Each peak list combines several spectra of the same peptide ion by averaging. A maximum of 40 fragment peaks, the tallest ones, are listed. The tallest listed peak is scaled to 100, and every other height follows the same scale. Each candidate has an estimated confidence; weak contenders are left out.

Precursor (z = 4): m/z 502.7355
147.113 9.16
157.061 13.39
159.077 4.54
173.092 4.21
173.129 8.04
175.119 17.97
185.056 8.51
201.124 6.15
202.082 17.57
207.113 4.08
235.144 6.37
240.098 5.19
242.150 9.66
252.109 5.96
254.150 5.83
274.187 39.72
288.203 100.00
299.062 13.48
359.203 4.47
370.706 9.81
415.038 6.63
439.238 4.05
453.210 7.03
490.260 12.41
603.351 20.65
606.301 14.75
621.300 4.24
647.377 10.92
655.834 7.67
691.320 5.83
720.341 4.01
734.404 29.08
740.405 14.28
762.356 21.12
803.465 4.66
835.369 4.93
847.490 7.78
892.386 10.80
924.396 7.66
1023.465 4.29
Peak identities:
| m/z | ion |
|---|---|
| 288.203 | y2 |
| 603.351 | y5 |
| 175.119 | y1 |
| 202.082 | b2 |
| 606.301 | y10++ |
| 740.405 | y6 |
| 490.260 | y4 |
| 370.706 | y6++ |
| 185.056 | b2-NH3 |
| 173.129 | int(LS-CO) |
| 655.834 | y11++ |
| 453.210 | int(HLSD) |
| 201.124 | int(LS) |
| 252.109 | int(NH) |
| 439.238 | y7++ |
Sequence: SNMNNHVGYNHHLSDIR
Match confidence: firm
Not ruled out: none in contention
PTMs: none
Bonds covered: 9 of 16
From protein: Putative aminohydrolase SsnA (ssnA, Q46812)
Residues: 289-305
Protein's organism: Escherichia coli
Order not fixed by the main ion series: S1-N2, M3-H6, G8-N10, S14-D15

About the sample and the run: Taxon: Escherichia coli. The technique used to fragment the peptides was HCD.